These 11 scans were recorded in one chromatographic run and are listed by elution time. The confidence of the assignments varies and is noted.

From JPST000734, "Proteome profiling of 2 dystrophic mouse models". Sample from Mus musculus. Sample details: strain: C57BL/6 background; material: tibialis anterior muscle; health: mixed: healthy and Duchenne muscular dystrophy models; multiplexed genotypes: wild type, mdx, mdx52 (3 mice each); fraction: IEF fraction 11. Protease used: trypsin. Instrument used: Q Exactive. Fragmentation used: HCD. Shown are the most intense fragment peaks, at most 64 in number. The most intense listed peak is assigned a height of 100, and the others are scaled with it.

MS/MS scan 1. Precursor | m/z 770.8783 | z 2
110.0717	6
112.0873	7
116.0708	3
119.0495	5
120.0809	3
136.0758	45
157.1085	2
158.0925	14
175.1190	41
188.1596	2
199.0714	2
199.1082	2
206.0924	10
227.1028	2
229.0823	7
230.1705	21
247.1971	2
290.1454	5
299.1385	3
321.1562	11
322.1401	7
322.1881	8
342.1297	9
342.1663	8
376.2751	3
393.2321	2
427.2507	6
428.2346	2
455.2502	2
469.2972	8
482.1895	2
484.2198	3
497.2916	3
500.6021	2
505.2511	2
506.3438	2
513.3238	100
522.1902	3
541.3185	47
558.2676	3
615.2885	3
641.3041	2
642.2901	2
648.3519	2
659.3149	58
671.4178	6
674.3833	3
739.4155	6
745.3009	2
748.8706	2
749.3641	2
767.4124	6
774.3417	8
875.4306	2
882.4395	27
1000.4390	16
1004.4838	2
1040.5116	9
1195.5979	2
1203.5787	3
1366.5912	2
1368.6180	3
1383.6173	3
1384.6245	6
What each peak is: 175.1190 -> y1+ | 558.2676 -> y4+ | 659.3149 -> y5+ | 774.3417 -> y6+ | 1000.4390 -> y8+ | 428.2346 -> b2+ | 541.3185 -> b3+ | 767.4124 -> b5+ | 882.4395 -> b6+ | 1040.5116 -> b8+ | 1203.5787 -> b9+ | 157.1085 -> y1-H2O+ | 158.0925 -> y1-NH3+ | 321.1562 -> y2-NH3+ | 484.2198 -> y3-NH3+ | 641.3041 -> y5-H2O+ | 642.2901 -> y5-NH3+ | 513.3238 -> a3+ | 739.4155 -> a5+ | 199.1082 -> internal PE-CO | 227.1028 -> internal PE | 322.1401 -> internal TGY | 342.1297 -> internal PED | 112.0873 -> immonium R-NH3 | 136.0758 -> immonium Y | 230.1705 -> tag ion
Peptide: (+229.16)-D(-18.01)TLPEDTGYYR, 0.80; else (+229.16)-DT(-18.01)LPEDTGYYR, 0.10
These differ only in where the modification sits.
Protein's organism: Mus musculus

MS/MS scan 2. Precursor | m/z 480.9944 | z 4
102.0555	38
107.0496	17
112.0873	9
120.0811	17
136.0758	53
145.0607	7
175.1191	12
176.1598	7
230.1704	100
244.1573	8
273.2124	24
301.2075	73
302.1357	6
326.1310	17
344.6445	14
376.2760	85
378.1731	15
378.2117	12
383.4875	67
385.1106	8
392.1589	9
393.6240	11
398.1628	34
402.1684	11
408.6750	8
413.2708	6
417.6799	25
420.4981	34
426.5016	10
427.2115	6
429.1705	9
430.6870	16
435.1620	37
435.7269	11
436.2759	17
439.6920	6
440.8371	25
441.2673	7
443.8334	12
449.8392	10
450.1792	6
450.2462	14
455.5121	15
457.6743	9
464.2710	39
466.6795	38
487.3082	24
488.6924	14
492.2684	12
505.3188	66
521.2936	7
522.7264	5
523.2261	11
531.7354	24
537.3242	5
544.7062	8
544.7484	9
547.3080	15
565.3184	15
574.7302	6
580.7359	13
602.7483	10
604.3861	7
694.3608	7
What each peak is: 376.2760 -> y1+ | 505.3188 -> y2+ | 604.3861 -> y3+ | 435.7269 -> y5++ | 492.2684 -> y6++ | 301.2075 -> b1+ | 464.2710 -> b2+ | 565.3184 -> b3+ | 694.3608 -> b4+ | 487.3082 -> y2-H2O+ | 244.1573 -> y2-H2O++ | 427.2115 -> y5-NH3++ | 547.3080 -> b3-H2O+ | 273.2124 -> a1+ | 436.2759 -> a2+ | 537.3242 -> a3+ | 102.0555 -> immonium E | 136.0758 -> immonium Y | 230.1704 -> tag ion
Peptide: (+229.16)-AYTEEDLDLVEK(+229.16) and a calcium ion in place of two protons (+37.947 Da), position not fixed by the fragments, 0.90
Protein's organism: Mus musculus

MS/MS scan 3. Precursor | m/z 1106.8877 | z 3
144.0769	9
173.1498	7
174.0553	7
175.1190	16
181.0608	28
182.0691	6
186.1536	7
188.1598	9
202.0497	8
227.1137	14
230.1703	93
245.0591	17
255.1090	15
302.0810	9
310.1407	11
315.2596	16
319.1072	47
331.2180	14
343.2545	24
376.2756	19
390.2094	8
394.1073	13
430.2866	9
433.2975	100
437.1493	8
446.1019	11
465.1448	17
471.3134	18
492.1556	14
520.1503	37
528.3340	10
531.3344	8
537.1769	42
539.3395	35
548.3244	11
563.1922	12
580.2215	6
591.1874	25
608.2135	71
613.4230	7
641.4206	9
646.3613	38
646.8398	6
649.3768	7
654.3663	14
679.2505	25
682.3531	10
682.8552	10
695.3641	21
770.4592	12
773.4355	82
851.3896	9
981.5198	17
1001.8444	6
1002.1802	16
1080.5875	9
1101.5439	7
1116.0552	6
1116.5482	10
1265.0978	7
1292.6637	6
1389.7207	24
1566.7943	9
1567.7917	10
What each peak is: 376.2756 -> y1+ | 539.3395 -> y2+ | 654.3663 -> y3+ | 981.5198 -> y7+ | 1080.5875 -> y8+ | 1292.6637 -> y10+ | 646.8398 -> y10++ | 1389.7207 -> y11+ | 695.3641 -> y11++ | 230.1703 -> tag ion
Peptide: (+229.16)-FSQEEIK(+100.02)NM(+15.99)WAAFPPDVGGNVDYK(+229.16) picked at isotope +2, 0.30

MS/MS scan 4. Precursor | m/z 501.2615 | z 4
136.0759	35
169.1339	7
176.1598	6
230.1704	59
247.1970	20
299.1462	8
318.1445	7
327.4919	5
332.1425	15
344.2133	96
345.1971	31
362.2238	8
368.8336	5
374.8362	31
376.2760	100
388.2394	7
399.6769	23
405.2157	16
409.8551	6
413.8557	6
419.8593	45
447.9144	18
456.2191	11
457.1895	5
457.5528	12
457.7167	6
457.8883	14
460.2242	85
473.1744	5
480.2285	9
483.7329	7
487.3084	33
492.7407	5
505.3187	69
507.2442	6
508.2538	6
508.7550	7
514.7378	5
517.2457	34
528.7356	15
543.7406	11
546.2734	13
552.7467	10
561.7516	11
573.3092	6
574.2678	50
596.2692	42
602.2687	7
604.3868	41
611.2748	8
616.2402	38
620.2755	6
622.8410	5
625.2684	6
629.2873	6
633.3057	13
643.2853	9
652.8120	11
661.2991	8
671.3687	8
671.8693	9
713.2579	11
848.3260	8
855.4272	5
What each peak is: -
Peptide: unknown

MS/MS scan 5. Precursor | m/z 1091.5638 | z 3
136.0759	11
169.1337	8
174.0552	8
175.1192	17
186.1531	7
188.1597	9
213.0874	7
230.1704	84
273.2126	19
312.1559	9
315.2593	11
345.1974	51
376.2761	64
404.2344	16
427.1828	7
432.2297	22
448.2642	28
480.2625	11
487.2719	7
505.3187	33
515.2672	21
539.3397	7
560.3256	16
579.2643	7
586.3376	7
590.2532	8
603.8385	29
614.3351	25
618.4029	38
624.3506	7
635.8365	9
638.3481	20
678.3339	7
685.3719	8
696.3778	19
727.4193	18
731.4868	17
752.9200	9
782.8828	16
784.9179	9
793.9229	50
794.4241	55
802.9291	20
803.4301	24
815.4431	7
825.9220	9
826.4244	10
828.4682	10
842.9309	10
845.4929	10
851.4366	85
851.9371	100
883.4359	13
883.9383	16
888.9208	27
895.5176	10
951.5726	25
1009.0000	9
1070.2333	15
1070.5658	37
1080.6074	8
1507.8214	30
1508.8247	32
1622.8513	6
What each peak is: 376.2761 -> y1+ | 505.3187 -> y2+ | 618.4029 -> y3+ | 731.4868 -> y4+ | 951.5726 -> y6+ | 1080.6074 -> y7+ | 1507.8214 -> y12+ | 1622.8513 -> y13+ | 345.1974 -> b1+ | 432.2297 -> b2+ | 579.2643 -> b3+ | 678.3339 -> b4+ | 825.9220 -> b12++ | 883.4359 -> b13++ | 802.9291 -> y13-H2O++ | 515.2672 -> b3-CH4SO+ | 614.3351 -> b4-CH4SO+ | 727.4193 -> b5-CH4SO+ | 828.4682 -> b6-CH4SO+ | 404.2344 -> a2+ | 1070.2333 -> p-CH4SO+++ | 312.1559 -> internal PVD | 427.1828 -> internal PVDD | 136.0759 -> immonium Y | 230.1704 -> tag ion | 803.4301 -> y13-H2O++ iso1 | 826.4244 -> b12++ iso1 | 883.9383 -> b13++ iso1 | 1070.5658 -> p-CH4SO+++ iso1 | 1508.8247 -> y12+ iso1
Peptide: (+229.16)-DSM(+15.99)VLTW(+3.99)TRPVDDGGAEIEGYILEK(+229.16), 0.80

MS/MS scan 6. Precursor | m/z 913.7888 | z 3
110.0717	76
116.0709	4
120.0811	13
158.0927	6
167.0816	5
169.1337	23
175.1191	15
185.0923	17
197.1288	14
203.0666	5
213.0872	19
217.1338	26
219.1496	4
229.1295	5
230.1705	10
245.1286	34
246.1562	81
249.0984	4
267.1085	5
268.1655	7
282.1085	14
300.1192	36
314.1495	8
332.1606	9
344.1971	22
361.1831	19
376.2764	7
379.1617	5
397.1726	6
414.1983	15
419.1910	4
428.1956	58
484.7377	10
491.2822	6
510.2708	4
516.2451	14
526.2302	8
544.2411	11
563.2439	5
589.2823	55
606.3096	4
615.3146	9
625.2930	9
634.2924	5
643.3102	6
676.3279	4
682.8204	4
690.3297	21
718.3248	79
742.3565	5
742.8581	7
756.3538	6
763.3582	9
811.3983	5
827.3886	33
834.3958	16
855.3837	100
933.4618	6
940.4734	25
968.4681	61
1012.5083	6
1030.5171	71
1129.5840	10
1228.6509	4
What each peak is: -
Peptide: unassigned

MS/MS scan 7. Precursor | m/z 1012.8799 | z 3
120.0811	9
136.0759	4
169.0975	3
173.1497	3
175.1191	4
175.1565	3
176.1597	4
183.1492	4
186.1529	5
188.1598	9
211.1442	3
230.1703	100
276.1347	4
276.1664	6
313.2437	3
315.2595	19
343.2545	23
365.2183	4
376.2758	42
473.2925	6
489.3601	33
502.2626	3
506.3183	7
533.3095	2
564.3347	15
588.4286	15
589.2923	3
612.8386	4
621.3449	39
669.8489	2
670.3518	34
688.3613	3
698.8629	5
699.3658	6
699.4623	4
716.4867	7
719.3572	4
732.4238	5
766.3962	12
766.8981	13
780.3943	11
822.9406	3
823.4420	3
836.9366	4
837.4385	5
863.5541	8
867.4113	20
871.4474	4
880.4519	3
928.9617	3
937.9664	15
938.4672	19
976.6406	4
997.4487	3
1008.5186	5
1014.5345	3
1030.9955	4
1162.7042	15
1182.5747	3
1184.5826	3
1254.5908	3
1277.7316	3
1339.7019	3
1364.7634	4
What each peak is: 376.2758 -> y1+ | 489.3601 -> y2+ | 588.4286 -> y3+ | 716.4867 -> y4+ | 863.5541 -> y5+ | 976.6406 -> y6+ | 1162.7042 -> y8+ | 1277.7316 -> y9+ | 1364.7634 -> y10+ | 343.2545 -> b1+ | 506.3183 -> b2+ | 621.3449 -> b3+ | 867.4113 -> b5+ | 612.8386 -> b6++ | 1339.7019 -> b7+ | 670.3518 -> b7++ | 698.8629 -> b8++ | 780.3943 -> b9++ | 836.9366 -> b10++ | 880.4519 -> b11++ | 937.9664 -> b12++ | 1030.9955 -> b14++ | 699.4623 -> y4-NH3+ | 871.4474 -> b11-H2O++ | 928.9617 -> b12-H2O++ | 315.2595 -> a1+ | 276.1347 -> internal FQ | 473.2925 -> internal DK(+229.16) | 719.3572 -> internal DMDK(+229.16) | 120.0811 -> immonium F | 136.0759 -> immonium Y | 230.1703 -> tag ion | 699.3658 -> b8++ iso1 | 837.4385 -> b10++ iso1 | 938.4672 -> b12++ iso1
Peptide: (+229.16)-IYDMDK(+229.16)DGYISN(+0.98)GELFQVLK(+229.16), 0.99
Chemical formula: C130[13C]12H221N26[15N]3O41S; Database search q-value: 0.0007; Protein's organism: Mus musculus

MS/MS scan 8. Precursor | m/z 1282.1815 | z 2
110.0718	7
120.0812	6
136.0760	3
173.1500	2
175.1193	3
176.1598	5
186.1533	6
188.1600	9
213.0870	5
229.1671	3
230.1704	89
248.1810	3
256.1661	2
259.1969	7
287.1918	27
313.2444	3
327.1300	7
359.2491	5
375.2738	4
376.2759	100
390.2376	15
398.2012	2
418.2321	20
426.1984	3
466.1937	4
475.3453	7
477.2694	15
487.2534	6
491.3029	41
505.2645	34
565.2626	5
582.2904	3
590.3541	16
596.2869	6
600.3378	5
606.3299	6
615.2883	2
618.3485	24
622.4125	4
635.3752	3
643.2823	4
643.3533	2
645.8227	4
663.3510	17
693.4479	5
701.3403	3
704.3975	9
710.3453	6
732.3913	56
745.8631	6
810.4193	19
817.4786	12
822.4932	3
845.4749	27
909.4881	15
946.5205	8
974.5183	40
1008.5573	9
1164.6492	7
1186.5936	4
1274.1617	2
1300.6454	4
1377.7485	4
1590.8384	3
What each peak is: 376.2759 -> y1+ | 491.3029 -> y2+ | 606.3299 -> y3+ | 663.3510 -> y4+ | 810.4193 -> y5+ | 909.4881 -> y6+ | 1008.5573 -> y7+ | 1164.6492 -> y9+ | 1377.7485 -> y11+ | 287.1918 -> b1+ | 418.2321 -> b2+ | 505.2645 -> b3+ | 618.3485 -> b4+ | 732.3913 -> b5+ | 845.4749 -> b6+ | 974.5183 -> b7+ | 1186.5936 -> b9+ | 1300.6454 -> b10+ | 359.2491 -> y1-NH3+ | 487.2534 -> b3-H2O+ | 600.3378 -> b4-H2O+ | 259.1969 -> a1+ | 390.2376 -> a2+ | 477.2694 -> a3+ | 590.3541 -> a4+ | 704.3975 -> a5+ | 817.4786 -> a6+ | 946.5205 -> a7+ | 213.0870 -> internal PD | 256.1661 -> internal VGV | 327.1300 -> internal PDN | 426.1984 -> internal PDNV | 582.2904 -> internal PDNVGV | 120.0812 -> immonium F | 230.1704 -> tag ion
Peptide: (+229.16)-GMSLNLEPDNVGVVVFGN(+0.98)DK(+229.16), 0.99
Chemical formula: C107[13C]8H185N25[15N]2O36S; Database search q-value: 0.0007; Protein's organism: Mus musculus

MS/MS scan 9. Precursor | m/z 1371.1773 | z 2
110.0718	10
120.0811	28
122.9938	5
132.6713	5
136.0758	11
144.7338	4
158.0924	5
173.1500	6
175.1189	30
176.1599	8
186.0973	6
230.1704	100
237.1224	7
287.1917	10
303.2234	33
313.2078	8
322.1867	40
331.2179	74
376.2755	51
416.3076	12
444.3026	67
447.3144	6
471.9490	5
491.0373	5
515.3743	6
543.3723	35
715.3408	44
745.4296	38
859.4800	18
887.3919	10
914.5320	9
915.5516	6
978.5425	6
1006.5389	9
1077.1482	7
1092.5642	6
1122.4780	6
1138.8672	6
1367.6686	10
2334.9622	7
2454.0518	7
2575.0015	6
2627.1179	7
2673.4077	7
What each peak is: 175.1189 -> y1+ | 322.1867 -> y2+ | 715.3408 -> y5+ | 887.3919 -> y7+ | 331.2179 -> b1+ | 444.3026 -> b2+ | 543.3723 -> b3+ | 745.4296 -> b5+ | 859.4800 -> b6+ | 1006.5389 -> b7+ | 158.0924 -> y1-NH3+ | 303.2234 -> a1+ | 416.3076 -> a2+ | 515.3743 -> a3+ | 978.5425 -> a7+ | 120.0811 -> immonium F | 136.0758 -> immonium Y | 230.1704 -> tag ion
Peptide: (+229.16)-TIVSDNFFTVTALSEGDTYEFR, 0.90
Chemical formula: C121[13C]4H186N27[15N]O41; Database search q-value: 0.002; Protein's organism: Mus musculus; Peptide ends: one end was not made by the enzyme

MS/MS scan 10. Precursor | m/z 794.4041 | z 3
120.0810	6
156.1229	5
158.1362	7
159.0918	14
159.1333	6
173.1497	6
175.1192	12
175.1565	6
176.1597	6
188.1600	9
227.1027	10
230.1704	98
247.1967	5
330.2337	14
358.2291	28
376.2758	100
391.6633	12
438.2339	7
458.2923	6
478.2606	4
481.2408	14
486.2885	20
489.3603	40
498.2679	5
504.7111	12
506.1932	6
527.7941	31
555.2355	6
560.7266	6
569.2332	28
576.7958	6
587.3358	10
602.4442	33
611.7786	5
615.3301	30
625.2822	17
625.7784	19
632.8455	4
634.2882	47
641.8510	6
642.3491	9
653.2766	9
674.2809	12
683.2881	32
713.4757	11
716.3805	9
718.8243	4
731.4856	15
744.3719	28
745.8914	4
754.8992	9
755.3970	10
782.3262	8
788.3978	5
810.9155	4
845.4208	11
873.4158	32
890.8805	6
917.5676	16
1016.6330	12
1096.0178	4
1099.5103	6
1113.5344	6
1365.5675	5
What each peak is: -
Peptide: none found

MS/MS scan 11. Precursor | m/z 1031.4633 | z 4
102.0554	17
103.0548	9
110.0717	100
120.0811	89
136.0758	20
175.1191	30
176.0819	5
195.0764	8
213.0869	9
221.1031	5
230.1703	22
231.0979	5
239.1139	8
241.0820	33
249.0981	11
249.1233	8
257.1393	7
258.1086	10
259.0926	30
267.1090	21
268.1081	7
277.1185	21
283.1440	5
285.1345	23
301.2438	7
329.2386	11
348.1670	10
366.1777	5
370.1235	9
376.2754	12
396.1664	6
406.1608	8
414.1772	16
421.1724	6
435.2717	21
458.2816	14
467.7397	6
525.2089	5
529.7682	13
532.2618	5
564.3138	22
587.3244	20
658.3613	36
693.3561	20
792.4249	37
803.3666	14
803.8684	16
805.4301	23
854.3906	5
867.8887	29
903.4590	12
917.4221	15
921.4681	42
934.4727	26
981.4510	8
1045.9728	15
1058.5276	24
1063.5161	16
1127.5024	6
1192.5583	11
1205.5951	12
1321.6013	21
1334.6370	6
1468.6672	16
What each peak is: 175.1191 -> y1+ | 435.2717 -> y3+ | 564.3138 -> y4+ | 693.3561 -> y5+ | 792.4249 -> y6+ | 921.4681 -> y7+ | 1058.5276 -> y8+ | 529.7682 -> y8++ | 1205.5951 -> y9+ | 1334.6370 -> y10+ | 329.2386 -> b1+ | 458.2816 -> b2+ | 587.3244 -> b3+ | 658.3613 -> b4+ | 805.4301 -> b5+ | 934.4727 -> b6+ | 1063.5161 -> b7+ | 1192.5583 -> b8+ | 1321.6013 -> b9+ | 1468.6672 -> b10+ | 803.3666 -> b11++ | 867.8887 -> b12++ | 917.4221 -> b13++ | 981.4510 -> b14++ | 1045.9728 -> b15++ | 1127.5024 -> b16++ | 903.4590 -> y7-H2O+ | 301.2438 -> a1+ | 231.0979 -> internal EE-CO | 239.1139 -> internal HE-CO | 241.0820 -> internal EE-H2O | 249.0981 -> internal HE-H2O | 249.1233 -> internal FE-CO | 257.1393 -> internal FH-CO | 258.1086 -> internal QE | 259.0926 -> internal EE | 267.1090 -> internal HE | 277.1185 -> internal FE | 285.1345 -> internal FH | 348.1670 -> internal HEV-H2O | 366.1777 -> internal HEV | 396.1664 -> internal EFH-H2O | 406.1608 -> internal FEE | 414.1772 -> internal EFH | 421.1724 -> internal QEY | 102.0554 -> immonium E | 110.0717 -> immonium H | 120.0811 -> immonium F | 136.0758 -> immonium Y | 230.1703 -> tag ion | 803.8684 -> b11++ iso1
Peptide: (+229.16)-VEEAFEEEEFHEVQEYFEEEEFHEVEEFIR picked at isotope +1, 0.99
Chemical formula: C184[13C]4H258N39[15N]O65; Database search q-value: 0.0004; Protein's organism: Mus musculus